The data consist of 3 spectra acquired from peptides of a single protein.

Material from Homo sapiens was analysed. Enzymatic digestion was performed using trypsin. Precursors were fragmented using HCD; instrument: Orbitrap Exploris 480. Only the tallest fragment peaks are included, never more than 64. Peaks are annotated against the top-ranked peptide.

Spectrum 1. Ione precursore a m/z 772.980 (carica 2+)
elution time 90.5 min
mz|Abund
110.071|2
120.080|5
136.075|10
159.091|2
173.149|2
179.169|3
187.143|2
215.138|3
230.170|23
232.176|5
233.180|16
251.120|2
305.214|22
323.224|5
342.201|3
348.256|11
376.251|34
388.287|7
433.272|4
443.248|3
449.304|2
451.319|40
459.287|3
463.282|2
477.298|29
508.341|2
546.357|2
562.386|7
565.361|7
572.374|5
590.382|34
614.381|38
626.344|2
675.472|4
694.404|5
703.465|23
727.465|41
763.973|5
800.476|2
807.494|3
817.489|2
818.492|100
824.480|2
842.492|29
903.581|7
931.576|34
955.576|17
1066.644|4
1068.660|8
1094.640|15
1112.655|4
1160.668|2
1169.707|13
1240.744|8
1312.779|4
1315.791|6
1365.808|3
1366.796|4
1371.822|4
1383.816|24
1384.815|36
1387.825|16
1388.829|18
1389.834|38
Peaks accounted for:
y1 +K[TMTpro]	451.319
y2 +Y	614.381
y3 +I	727.465
y4 +D	842.492
y5 +L	955.576
y6 +L	1068.660
y7 +T	1169.707
b1 +[TMTpro]-A	376.251
b2 +T	477.298
b3 +L	590.382
b4 +L	703.465
b5 +D	818.492
b6 +I	931.576
b7 +Y	1094.640
y4-H2O	824.480
b2-H2O	459.287
b3-H2O	572.374
b5-H2O	800.476
a1	348.256
a2	449.304
a3	562.386
a4	675.472
a6	903.581
a7	1066.644
precursor-H2O^2	763.973
int. TL-CO	187.143
int. TL	215.138
int. LLD	342.201
int. TLLD	443.248
imm Y	136.075
whole tag	305.214
Top hit: [TMTpro]-ATLLDIYK[TMTpro], 99%

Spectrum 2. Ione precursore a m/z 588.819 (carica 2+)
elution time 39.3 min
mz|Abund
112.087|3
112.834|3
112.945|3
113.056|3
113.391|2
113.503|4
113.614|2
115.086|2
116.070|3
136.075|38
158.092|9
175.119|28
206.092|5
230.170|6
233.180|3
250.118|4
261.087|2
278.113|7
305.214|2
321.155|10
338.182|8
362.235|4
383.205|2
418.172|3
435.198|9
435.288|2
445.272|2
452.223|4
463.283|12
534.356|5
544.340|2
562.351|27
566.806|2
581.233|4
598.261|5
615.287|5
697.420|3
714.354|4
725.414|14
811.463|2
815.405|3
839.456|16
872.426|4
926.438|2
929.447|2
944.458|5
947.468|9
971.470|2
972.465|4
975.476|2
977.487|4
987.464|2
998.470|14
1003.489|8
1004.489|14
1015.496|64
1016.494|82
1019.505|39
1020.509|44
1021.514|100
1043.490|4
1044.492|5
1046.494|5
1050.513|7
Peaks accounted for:
y1 +R	175.119
y2 +Y	338.182
y3 +N	452.223
y4 +Y	615.287
y5 +V	714.354
y6 +T	815.405
b1 +[TMTpro]-G	362.235
b2 +T	463.283
b3 +V	562.351
b4 +Y	725.414
b5 +N	839.456
y1-NH3	158.092
y2-NH3	321.155
y3-NH3	435.198
y4-NH3	598.261
b2-H2O	445.272
b3-H2O	544.340
a2	435.288
a3	534.356
a4	697.420
a5	811.463
imm R-NH3	112.087
imm Y	136.075
whole tag	305.214
Top hit: [TMTpro]-GTVYNYR, 99%

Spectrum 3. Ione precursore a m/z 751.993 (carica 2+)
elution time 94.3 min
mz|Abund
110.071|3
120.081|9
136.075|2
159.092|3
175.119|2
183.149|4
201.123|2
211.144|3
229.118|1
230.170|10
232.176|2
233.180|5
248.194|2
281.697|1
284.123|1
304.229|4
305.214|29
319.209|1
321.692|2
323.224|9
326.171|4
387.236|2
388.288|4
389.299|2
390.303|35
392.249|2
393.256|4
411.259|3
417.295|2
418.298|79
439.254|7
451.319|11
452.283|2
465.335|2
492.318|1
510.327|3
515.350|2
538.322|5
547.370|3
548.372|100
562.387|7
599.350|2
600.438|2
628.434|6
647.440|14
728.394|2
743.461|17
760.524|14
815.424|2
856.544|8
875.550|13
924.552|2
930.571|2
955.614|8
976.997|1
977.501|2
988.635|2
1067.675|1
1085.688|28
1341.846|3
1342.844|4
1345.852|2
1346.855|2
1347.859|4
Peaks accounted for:
y1 +K[TMTpro]	451.319
y2 +P	548.372
y3 +V	647.440
y4 +L	760.524
y5 +D	875.550
y6 +L	988.635
y7 +P	1085.688
b1 +[TMTpro]-I	418.298
b2 +P	515.350
b3 +L	628.434
b4 +D	743.461
b5 +L	856.544
b6 +V	955.614
y7-H2O	1067.675
a1	390.303
a3	600.438
int. PL-CO	183.149
int. LD-CO	201.123
int. PL	211.144
int. LD	229.118
int. PLD	326.171
int. PLDL	439.254
int. PLDLV	538.322
whole tag	305.214
Top hit: [TMTpro]-IPLDLVPK[TMTpro], 99%

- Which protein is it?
  Complement C5 (C5, P01031).